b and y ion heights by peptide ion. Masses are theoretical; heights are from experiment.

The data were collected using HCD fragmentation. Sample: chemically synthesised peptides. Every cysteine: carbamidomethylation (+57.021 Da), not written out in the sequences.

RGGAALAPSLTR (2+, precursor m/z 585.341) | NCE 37
175.119  84% "y1"
214.130  3% "b2"
263.658  3% "b6²⁺"
271.151  2% "b3"
276.167  8% "y2"
299.177  8% "b7²⁺"
342.188  2% "b4"
347.703  3% "b8²⁺"
389.251  4% "y3"
391.219  2% "b9²⁺"
413.226  10% "b5"
476.283  3% "y4"
526.310  30% "b6"
573.336  35% "y5"
597.347  100% "b7"
644.373  25% "y6"
694.399  2% "b8"
757.457  18% "y7"
781.432  39% "b9"
828.494  13% "y8"
894.516  17% "b10"
899.531  6% "y9"
956.552  16% "y10"
995.563  17% "b11"
1013.574  46% "y11"

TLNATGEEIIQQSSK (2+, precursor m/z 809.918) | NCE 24
147.113  4% "y1"
215.139  34% "b2"
234.145  11% "y2"
321.177  29% "y3"
329.182  41% "b3"
400.219  34% "b4"
449.235  31% "y4"
501.267  17% "b5"
558.288  4% "b6"
577.294  53% "y5"
610.312  10% "y11²⁺"
645.830  4% "y12²⁺"
687.331  7% "b7"
690.378  46% "y6"
702.852  37% "y13²⁺"
759.394  3% "y14²⁺"
803.462  26% "y7"
816.373  9% "b8"
929.457  13% "b9"
932.505  30% "y8"
1042.542  8% "b10"
1061.547  21% "y9"
1118.569  100% "y10"
1170.600  5% "b11"
1219.616  75% "y11"
1290.654  32% "y12"
1298.659  4% "b12"
1385.691  2% "b13"
1404.697  30% "y13"

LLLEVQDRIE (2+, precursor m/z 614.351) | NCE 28
148.060  5% "y1"
227.175  88% "b2"
261.145  5% "y2"
340.259  16% "b3"
380.203  5% "y6²⁺"
417.246  6% "y3"
469.302  15% "b4"
484.282  7% "b8²⁺"
501.267  23% "y8²⁺"
532.273  15% "y4"
557.809  4% "y9²⁺"
568.370  5% "b5"
660.331  47% "y5"
759.400  64% "y6"
888.442  66% "y7"
967.557  10% "b8"
1001.526  100% "y8"
1114.610  10% "y9"